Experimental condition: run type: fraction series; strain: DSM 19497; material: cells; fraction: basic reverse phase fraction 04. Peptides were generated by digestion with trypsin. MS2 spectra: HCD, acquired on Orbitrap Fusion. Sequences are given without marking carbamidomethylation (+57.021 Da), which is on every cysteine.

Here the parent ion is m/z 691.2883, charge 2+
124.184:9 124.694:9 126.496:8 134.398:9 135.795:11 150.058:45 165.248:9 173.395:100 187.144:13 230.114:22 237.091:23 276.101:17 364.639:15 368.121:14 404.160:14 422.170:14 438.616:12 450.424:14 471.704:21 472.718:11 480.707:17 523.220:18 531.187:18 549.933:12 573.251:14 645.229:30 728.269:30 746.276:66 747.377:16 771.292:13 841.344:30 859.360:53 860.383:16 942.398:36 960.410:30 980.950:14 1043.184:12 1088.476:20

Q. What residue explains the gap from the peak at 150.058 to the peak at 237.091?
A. The separation is 87.033, consistent with serine (S) at residue mass 87.032.

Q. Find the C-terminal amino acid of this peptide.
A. M, methionine.

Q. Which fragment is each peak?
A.
150.058 y1 +M
237.091 y2 +S
422.170 y4 +QG
523.220 y5 +T
368.121 b3 +HDD
531.187 b4 +Y
645.229 b5 +N
746.276 b6 +T
859.360 b7 +L
960.410 b8 +T
480.707 b8^2
1088.476 b9 +Q
573.251 b10^2 +G
276.101 y3-H2O
404.160 y4-H2O
728.269 b6-H2O
364.639 b6-H2O^2
841.344 b7-H2O
942.398 b8-H2O
471.704 b8-H2O^2
230.114 internal TQ

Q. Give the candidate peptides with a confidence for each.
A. HDDYNTLTQGSM [near certain, 99%]

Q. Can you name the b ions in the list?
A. b3, b4, b5, b6, b7, b8, b9 and b10.